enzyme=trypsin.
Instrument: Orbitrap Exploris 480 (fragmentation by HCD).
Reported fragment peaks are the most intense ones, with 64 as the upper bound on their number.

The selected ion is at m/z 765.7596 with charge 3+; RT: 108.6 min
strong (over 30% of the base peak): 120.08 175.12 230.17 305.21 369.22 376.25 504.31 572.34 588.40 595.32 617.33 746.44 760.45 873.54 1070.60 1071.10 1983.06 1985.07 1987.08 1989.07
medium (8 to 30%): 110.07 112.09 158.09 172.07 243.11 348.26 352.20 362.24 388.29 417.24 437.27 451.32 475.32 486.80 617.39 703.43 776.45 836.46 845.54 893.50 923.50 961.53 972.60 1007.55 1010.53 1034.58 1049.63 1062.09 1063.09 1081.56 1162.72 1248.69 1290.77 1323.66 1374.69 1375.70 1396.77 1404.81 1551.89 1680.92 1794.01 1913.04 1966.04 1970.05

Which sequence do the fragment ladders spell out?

The precursor ion at m/z 765.7596 carries charge 3+, so its neutral mass is 2294.257 Da.

Stepping through the y ions from the C-terminus, beginning from water plus a proton (19.018):
y1 175.12: +156.10 = R
y3 369.22: +194.10 = a gap consistent with G + H, or P + P
y5 595.32: +226.10 = a gap consistent with E + P
y? 836.46: +241.14 = a gap consistent with L/I + Q
y? 923.50: +87.04 = S
y? 1010.53: +87.03 = S
y? 1081.56: +71.03 = A
y? 1323.66: +242.10 = a gap consistent with N + Q
Remaining mass between the last y ion and MH+: 971.60 = residues left unassigned

Series: b; read from: N-terminus; start: a proton (1.007):
b1 362.24: +361.23 = G with the terminal +304.21
b2 475.32: +113.08 = L/I
b3 588.40: +113.08 = L/I
b4 703.43: +115.03 = D
b5 760.45: +57.02 = G
b6 873.54: +113.09 = L/I
b7 972.60: +99.06 = V

These steps get as far as (tmtpro)-GLLDGLV(242.10 Da)ASS(241.14 Da)(226.10 Da)(194.10 Da)R, leaving the gaps open. Each L may be isoleucine.

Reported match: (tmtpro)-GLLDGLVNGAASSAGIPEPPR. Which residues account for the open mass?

242.10 Da is NGA, whose residues add up to 242.102.
241.14 Da is AGI, whose residues add up to 241.143.
226.10 Da is PE, whose residues add up to 226.095.
194.10 Da is PP, whose residues add up to 194.106.
Calculated mass 2294.255 Da; observed 2294.257 Da.

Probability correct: 99%
Fragment annotation: 175.12 is y1 | 369.22 is y3 | 595.32 is y5 | 836.46 is y8 | 923.50 is y9 | 1010.53 is y10 | 1081.56 is y11 | 1323.66 is y14 | 362.24 is b1 | 475.32 is b2 | 588.40 is b3 | 703.43 is b4 | 760.45 is b5 | 873.54 is b6 | 972.60 is b7 | 158.09 is y1-NH3 | 352.20 is y3-NH3 | 845.54 is a6 | 243.11 is int(NGA) | 112.09 is immonium R-NH3 | 305.21 is tag ion
Probably mixed in: (tmtpro)-AQLEFNQIK(tmtpro)AEIER, 3+, precursor 766.44. Ions: 417.24 is y3 | 504.31 is b2 | 617.33 is y5 | 617.39 is b3 | 746.44 is b4 | 893.50 is b5 | 1007.55 is b6 | 1049.63 is y6 | 1162.72 is y7 | 1248.69 is b8 | 1290.77 is y8 | 1404.81 is y9 | 1551.89 is y10 | 1680.92 is y11 | 1794.01 is y12